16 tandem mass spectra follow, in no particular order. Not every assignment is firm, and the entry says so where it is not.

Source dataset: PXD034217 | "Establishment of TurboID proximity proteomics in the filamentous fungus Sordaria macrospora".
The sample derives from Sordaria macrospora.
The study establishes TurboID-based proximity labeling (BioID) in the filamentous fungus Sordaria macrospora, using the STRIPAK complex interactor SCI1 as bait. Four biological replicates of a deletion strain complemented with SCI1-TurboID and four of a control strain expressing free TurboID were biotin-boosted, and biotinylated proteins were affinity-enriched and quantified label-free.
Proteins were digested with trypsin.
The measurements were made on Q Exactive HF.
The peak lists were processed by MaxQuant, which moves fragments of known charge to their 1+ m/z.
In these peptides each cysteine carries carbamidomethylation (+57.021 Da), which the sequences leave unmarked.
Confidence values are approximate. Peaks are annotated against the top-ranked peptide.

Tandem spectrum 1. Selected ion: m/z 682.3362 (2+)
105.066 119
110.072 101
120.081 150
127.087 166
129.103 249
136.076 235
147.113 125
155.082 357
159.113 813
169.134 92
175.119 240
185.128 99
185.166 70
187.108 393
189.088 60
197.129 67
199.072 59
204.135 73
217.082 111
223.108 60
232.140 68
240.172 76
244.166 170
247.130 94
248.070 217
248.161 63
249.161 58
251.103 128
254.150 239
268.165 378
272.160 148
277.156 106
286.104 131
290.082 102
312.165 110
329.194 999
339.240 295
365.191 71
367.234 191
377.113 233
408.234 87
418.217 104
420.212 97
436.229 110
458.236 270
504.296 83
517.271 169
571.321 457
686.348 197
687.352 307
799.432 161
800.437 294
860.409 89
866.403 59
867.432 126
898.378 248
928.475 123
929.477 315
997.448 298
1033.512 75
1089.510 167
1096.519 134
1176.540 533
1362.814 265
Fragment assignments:
ion	m/z
y1	147.113
y2	204.135
y4	420.212
y8	898.378
y9	997.448
y10	1096.519
b2	155.082
b3	268.165
b4	367.234
y1-H2O	129.103
y2-NH3	187.108
a2	127.087
a3	240.172
a4	339.240
imm. Y	136.076
Proposed peptide: GPLVVYS(fo)AETDGK
How sure: moderate, 80%

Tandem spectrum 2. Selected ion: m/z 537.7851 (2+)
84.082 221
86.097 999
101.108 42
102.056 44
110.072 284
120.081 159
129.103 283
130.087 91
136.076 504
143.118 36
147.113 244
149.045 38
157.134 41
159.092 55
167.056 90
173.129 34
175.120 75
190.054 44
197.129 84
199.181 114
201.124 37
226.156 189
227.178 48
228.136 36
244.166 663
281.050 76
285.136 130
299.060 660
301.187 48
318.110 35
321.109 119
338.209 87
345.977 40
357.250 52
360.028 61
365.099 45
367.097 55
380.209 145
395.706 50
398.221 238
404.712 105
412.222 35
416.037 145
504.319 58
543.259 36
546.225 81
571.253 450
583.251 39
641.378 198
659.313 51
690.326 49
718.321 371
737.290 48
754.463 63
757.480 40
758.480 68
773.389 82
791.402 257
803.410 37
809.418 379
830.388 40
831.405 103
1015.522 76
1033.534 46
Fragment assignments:
ion	m/z
y1	147.113
y2	244.166
y3	357.250
y4	504.319
y5	641.378
y6	754.463
b2	321.109
b4	571.253
b5	718.321
b6	831.405
y1-H2O	129.103
y1-NH3	130.087
y2-H2O	226.156
a4	543.259
a5	690.326
a6	803.410
int HF	285.136
int LHF	398.221
imm. K-NH3	84.082
imm. L/I	86.097
imm. K	101.108
imm. E	102.056
imm. H	110.072
imm. F	120.081
imm. Y	136.076
Proposed peptide: (fo)-EYLHFIPK
How sure: strong, 85%
Bonds covered: 6 of 7

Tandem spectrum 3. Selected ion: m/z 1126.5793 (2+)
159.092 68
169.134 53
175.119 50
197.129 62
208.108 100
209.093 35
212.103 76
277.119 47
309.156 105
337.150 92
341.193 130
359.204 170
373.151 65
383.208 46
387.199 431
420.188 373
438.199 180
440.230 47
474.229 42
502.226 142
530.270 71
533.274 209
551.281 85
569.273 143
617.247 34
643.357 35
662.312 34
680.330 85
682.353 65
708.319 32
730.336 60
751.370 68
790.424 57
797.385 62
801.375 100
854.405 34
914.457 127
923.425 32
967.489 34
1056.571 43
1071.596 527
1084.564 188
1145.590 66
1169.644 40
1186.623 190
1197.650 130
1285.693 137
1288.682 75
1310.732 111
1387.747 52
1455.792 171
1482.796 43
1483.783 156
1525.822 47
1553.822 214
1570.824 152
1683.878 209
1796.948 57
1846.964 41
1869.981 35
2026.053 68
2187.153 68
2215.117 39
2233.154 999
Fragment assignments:
ion	m/z
y1	175.119
y3	359.204
y5	530.270
y6	643.357
y7	790.424
y10	1071.596
y11	1186.623
y12	1285.693
y14	1455.792
y15	1570.824
y18	1869.981
b2	197.129
b3	383.208
b4	440.230
b5	569.273
b6	682.353
b7	797.385
b8	854.405
b9	967.489
y3-H2O	341.193
a2	169.134
int WGE	373.151
imm. W	159.092
Proposed peptide: PVWGEIDGLVDPALFIGNSPR
How sure: very strong, 99%
Bonds covered: 15 of 20

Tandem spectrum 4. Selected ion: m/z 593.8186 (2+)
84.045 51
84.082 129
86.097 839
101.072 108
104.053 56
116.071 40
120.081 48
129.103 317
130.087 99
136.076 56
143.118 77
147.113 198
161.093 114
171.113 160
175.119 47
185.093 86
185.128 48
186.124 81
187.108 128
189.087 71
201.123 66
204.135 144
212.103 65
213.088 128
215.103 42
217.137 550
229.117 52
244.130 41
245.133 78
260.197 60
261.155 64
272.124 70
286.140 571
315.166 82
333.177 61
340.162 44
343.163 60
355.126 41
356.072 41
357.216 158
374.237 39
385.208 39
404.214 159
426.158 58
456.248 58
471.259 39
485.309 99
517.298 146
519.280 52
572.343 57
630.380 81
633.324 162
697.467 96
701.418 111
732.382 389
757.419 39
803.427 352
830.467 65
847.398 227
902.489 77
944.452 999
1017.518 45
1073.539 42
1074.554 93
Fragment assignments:
ion	m/z
y1	147.113
y2	204.135
y3	333.177
y4	404.214
y5	517.298
y6	630.380
y7	701.418
y8	830.467
y10	1073.539
b2	229.117
y1-H2O	129.103
y1-NH3	130.087
y2-H2O	186.124
y2-NH3	187.108
y3-H2O	315.166
a2	201.123
imm. E-H2O	84.045
imm. K-NH3	84.082
imm. L/I	86.097
imm. Q	101.072
Proposed peptide: IS(fo)QEALLAEGK
How sure: weak, 50%
Other possibilities: (fo)-ISQEALLAEGK, weak, 40%
The peaks do not settle the modification site.

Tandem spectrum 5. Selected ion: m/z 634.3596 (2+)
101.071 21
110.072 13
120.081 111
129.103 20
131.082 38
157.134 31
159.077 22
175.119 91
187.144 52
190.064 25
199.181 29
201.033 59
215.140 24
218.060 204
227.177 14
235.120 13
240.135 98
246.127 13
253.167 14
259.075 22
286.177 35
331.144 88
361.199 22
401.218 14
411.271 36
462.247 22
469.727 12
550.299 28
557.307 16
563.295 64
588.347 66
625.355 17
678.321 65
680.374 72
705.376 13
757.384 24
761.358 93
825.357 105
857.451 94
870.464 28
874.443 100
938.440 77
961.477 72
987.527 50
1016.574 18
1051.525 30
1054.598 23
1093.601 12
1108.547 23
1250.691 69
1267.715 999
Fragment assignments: -
Proposed peptide: unidentified

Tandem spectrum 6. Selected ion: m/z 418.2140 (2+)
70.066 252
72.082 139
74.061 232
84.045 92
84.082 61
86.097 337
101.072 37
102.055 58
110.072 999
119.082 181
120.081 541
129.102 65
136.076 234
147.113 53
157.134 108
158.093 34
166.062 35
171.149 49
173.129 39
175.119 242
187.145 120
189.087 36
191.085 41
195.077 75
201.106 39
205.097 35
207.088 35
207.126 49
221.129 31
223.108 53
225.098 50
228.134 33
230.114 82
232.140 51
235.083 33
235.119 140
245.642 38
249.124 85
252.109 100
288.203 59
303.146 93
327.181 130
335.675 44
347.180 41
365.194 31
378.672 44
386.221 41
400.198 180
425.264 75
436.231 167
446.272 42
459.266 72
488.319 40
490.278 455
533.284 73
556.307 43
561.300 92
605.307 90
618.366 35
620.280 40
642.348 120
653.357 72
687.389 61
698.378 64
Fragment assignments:
ion	m/z
y2	303.146
y3	400.198
b2	252.109
b3	365.194
b4	436.231
b5	533.284
b6^2	335.675
b2-NH3	235.083
b3-H2O	347.180
int PH-CO	207.126
int NL	228.134
int PH	235.119
imm. P	70.066
imm. L/I	86.097
imm. H	110.072
imm. F	120.081
Proposed peptide: HNLAPHF
How sure: very weak, 30%

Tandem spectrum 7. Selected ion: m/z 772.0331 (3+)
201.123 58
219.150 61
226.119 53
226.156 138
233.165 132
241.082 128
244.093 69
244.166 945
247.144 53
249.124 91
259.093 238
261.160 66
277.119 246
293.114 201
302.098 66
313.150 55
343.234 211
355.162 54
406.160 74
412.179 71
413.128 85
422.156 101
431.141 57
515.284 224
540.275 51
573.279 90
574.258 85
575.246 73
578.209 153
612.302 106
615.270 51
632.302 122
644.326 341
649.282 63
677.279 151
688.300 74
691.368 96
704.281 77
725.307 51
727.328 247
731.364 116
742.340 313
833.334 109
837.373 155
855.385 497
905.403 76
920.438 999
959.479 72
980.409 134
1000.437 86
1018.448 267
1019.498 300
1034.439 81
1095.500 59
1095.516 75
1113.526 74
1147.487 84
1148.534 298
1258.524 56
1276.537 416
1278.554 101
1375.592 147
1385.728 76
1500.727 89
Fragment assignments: -
Proposed peptide: no peptide assigned

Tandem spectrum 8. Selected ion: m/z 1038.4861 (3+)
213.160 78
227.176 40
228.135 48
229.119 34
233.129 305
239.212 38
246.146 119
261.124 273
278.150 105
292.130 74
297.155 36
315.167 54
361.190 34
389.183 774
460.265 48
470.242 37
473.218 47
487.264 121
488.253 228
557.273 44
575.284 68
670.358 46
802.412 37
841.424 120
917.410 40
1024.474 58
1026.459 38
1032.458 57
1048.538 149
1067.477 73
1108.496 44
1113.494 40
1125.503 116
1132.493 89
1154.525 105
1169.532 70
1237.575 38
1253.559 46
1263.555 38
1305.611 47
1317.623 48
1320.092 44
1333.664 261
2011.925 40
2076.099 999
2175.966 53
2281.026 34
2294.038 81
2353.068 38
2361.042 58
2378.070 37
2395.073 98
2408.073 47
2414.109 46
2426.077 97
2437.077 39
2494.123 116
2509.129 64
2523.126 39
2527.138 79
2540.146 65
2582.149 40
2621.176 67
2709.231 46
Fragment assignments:
ion	m/z
y4	487.264
y8	917.410
y10	1132.493
y21	2426.077
y24	2709.231
b4	473.218
b22	2509.129
y4-NH3	470.242
y20-NH3	2294.038
y21-H2O	2408.073
y23-NH3	2621.176
b18-H2O^2	1024.474
Proposed peptide: LCQAIVDGDVEHVQDWLSQEDADPNTR isolated at M+3
How sure: weak, 45%
Other possibilities: LCQAIVDGDVEHVQ(deam)DWLSQEDADPNTR isolated at M+2, very weak, 10%
The extra dalton could be deamidation or an isotope peak.

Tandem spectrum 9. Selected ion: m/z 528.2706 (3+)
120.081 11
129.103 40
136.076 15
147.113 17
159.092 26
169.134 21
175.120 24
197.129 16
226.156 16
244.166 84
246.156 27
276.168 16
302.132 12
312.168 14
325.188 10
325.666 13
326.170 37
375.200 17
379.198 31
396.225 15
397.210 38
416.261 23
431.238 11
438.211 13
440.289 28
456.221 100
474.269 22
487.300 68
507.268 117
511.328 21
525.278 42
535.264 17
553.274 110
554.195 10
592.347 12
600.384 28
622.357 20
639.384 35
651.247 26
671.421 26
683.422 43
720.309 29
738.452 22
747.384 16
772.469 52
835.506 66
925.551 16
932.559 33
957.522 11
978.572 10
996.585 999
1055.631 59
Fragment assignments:
ion	m/z
y1	147.113
y2	244.166
y4	440.289
y5	511.328
y6	639.384
y7	738.452
y8	835.506
y9	932.559
b4	554.195
b5	651.247
y1-H2O	129.103
y2-H2O	226.156
y6-NH3	622.357
b4-H3PO4	456.221
b5-H3PO4	553.274
b6-H3PO4^2	325.666
b7-H3PO4	747.384
int PVQ	325.188
int PVQA	396.225
int PVQAPV	592.347
Proposed peptide: REST(ph)PPPVQAPVPK
How sure: weak, 55%
Other possibilities: RES(ph)TPPPVQAPVPK, weak, 40%
The peaks do not settle the modification site.

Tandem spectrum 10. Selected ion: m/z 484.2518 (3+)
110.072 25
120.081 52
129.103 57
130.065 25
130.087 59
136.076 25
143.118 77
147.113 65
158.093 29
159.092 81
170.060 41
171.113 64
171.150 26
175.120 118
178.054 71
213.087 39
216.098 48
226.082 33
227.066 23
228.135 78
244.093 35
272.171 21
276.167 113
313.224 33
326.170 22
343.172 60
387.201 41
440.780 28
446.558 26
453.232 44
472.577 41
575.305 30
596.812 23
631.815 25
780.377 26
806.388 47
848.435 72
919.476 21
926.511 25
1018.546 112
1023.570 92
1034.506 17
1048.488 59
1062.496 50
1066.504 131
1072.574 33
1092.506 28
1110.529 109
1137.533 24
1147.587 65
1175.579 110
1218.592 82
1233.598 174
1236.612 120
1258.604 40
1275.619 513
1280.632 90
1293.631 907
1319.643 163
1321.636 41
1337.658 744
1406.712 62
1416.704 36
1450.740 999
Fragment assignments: -
Proposed peptide: unassigned

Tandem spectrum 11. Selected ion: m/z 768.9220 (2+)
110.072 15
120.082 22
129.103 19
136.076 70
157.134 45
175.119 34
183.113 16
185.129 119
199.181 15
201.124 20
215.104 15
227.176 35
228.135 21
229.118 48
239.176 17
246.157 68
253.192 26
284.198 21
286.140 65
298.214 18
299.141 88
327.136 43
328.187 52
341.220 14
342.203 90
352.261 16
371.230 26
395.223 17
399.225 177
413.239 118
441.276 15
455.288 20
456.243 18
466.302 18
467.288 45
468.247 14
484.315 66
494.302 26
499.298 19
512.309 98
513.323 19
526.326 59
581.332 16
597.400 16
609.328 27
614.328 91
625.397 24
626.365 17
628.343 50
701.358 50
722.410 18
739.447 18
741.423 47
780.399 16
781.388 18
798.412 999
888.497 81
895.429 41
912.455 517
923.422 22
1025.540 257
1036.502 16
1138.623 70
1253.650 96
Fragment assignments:
ion	m/z
y1	175.119
y2	246.157
y6	614.328
y7	701.358
y8	798.412
y9	912.455
y10	1025.540
y11	1138.623
y12	1253.650
b2	185.129
b3	284.198
b4	399.225
b5	512.309
b6	625.397
y8-H2O	780.399
y8-NH3	781.388
y9-NH3	895.429
b5-H2O	494.302
b7-NH3	722.410
a2	157.134
a4	371.230
a5	484.315
a6	597.400
int LL-CO	199.181
int DL-CO	201.124
int VD	215.104
int LL	227.176
int LN	228.135
int DL	229.118
int AVD	286.140
int VDL	328.187
int LLN	341.220
int DLL	342.203
int DLLN	456.243
Proposed peptide: LAVDLLNPSPAAEAR
How sure: very strong, 99%
Bonds covered: 10 of 14; Cleavage: one end was not made by the enzyme

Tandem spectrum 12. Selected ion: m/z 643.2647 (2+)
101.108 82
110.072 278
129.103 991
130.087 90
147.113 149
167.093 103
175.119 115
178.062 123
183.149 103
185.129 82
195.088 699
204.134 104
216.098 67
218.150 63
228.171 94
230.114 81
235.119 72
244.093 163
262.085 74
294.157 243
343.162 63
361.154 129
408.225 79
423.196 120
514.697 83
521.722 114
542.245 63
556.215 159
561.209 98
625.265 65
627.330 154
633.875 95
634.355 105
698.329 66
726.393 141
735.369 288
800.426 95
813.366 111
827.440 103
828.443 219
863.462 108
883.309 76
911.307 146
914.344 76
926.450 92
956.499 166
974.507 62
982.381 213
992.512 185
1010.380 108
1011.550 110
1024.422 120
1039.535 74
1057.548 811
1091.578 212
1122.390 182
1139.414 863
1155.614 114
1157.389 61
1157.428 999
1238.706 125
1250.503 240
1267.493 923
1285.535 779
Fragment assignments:
ion	m/z
y1	147.113
y9^2	521.722
b2	244.093
b3	343.162
b8	911.307
b9	1010.380
b10	1139.414
y1-H2O	129.103
y1-NH3	130.087
y9-H2O	1024.422
b10-NH3	1122.390
a2	216.098
a8	883.309
a9	982.381
imm. K	101.108
Proposed peptide: NEVEEGQSVEK with a calcium ion in place of two protons (+37.947 Da); the site is not settled
How sure: strong, 90%

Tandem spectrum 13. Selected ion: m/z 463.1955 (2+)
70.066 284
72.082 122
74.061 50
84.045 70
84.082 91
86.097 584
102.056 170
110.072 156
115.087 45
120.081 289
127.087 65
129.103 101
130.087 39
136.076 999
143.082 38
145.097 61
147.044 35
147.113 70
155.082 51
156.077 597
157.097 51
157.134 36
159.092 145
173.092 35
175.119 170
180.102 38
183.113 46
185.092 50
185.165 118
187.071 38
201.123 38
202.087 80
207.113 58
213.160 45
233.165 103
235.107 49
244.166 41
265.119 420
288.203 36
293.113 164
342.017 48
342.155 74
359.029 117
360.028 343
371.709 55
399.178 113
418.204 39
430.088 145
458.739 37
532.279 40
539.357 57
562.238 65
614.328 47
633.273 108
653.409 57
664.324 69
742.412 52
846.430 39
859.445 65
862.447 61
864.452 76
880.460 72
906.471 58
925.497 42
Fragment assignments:
ion	m/z
y1	156.077
y2	342.155
y3	399.178
y4	562.238
y5	633.273
b2	293.113
a2	265.119
imm. E-H2O	84.045
imm. E	102.056
imm. H	110.072
imm. Y	136.076
imm. W	159.092
Proposed peptide: YEAYGWH
How sure: strong, 95%
Bonds covered: 5 of 6; Cleavage: one end was not made by the enzyme

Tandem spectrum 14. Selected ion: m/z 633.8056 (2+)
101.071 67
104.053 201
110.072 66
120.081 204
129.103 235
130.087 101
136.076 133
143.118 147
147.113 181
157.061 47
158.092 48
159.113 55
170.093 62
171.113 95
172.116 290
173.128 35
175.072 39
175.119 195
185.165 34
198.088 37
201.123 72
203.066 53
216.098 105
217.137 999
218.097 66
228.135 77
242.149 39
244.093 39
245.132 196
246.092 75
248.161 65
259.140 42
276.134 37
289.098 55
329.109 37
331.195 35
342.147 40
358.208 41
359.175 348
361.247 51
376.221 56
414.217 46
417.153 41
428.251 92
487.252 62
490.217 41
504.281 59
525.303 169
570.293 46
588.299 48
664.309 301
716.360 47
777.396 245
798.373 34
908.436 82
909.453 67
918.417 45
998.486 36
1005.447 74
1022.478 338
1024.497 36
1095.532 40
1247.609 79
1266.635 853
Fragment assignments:
ion	m/z
y1	147.113
y2	248.161
y3	376.221
y4	504.281
y5	664.309
y6	777.396
y7	908.436
y8	1022.478
b2	245.132
b3	359.175
b4	490.217
y1-H2O	129.103
y1-NH3	130.087
y3-H2O	358.208
y4-NH3	487.252
y8-NH3	1005.447
b3-NH3	342.147
a2	217.137
int NM-CO	218.097
int IN	228.135
int NM	246.092
int CQ	289.098
imm. Q	101.071
imm. M	104.053
Proposed peptide: MINMLCQQTK
How sure: very strong, 99%
Bonds covered: 8 of 9; Cleavage: one end was not made by the enzyme

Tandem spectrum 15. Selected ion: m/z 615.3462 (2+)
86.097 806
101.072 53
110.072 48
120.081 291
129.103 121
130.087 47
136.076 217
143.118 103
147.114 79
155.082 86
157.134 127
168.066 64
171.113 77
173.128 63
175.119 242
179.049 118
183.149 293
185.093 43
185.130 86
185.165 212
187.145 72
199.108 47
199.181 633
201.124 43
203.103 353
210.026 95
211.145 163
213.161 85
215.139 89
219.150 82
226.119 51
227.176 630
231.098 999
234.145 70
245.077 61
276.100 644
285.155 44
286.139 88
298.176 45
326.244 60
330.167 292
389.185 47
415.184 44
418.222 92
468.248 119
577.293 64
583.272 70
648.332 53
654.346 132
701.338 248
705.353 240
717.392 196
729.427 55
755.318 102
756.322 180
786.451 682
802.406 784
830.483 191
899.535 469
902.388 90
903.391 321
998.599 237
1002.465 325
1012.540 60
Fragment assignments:
ion	m/z
y1	175.119
y6	729.427
y7	786.451
y8	899.535
y9	998.599
b2	231.098
b3	330.167
a2	203.103
int IGD	286.139
imm. L/I	86.097
Proposed peptide: TEVIGDVNILR isolated at M+1
How sure: very strong, 99%
Bonds covered: 5 of 10

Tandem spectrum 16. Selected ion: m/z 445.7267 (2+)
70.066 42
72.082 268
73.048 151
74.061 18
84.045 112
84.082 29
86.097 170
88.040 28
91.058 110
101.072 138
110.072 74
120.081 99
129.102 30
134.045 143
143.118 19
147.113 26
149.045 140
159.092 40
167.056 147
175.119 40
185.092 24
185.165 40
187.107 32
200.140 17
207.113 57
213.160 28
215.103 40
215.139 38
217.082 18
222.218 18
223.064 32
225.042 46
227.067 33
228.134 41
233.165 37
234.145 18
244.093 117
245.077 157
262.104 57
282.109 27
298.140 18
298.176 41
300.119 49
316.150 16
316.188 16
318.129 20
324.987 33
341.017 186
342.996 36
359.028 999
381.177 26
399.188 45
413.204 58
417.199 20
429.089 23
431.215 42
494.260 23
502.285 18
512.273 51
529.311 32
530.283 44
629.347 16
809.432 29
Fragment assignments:
ion	m/z
y1	134.045
y2	262.104
b2	215.103
b3	316.150
b4	417.199
b5	530.283
b6	629.347
y2-H2O	244.093
y2-NH3	245.077
b3-H2O	298.140
b4-H2O	399.188
b5-H2O	512.273
a2	187.107
a5	502.285
int TTL-H2O	298.176
int DTT-H2O	300.119
int TTL	316.188
int DTT	318.129
int DTTL	431.215
imm. V	72.082
imm. T	74.061
imm. Q-NH3	84.045
imm. L/I	86.097
imm. D	88.040
imm. Q	101.072
Proposed peptide: VDTTLVQD
How sure: very strong, 99%
Bonds covered: 6 of 7; Cleavage: one end was not made by the enzyme